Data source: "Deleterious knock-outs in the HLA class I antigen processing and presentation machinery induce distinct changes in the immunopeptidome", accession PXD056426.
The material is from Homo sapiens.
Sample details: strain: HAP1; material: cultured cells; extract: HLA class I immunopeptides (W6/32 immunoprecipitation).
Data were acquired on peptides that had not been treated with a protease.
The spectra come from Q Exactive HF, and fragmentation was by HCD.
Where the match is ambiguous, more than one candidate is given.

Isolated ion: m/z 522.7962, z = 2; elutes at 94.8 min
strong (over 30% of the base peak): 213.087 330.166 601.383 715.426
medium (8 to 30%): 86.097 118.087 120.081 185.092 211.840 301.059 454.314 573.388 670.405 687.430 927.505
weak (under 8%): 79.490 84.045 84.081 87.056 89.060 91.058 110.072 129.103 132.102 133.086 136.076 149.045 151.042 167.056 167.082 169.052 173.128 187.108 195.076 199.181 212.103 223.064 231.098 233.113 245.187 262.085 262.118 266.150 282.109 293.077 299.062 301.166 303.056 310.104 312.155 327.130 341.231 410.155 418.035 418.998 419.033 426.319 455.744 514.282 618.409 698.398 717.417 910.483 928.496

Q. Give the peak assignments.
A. {"y1": 118.087, "y2": 233.113, "y3": 330.166, "b3": 341.231, "b4": 454.314, "b5": 601.383, "b6": 715.426, "b8": 927.505, "y3-H2O": 312.155, "b6-NH3": 698.398, "b8-NH3": 910.483, "b8-NH3 2+": 455.744, "a4": 426.319, "a5": 573.388, "a6": 687.430, "parent-NH3 2+": 514.282, "int PD-CO": 185.092, "int NP": 212.103, "int PD": 213.087, "int FN": 262.118, "int NPD": 327.130, "imm L/I": 86.097, "imm N": 87.056, "imm F": 120.081}

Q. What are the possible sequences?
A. RLALFNPDV - firm

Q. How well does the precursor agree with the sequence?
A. Theoretical m/z 522.7955; mass error +1.4 ppm.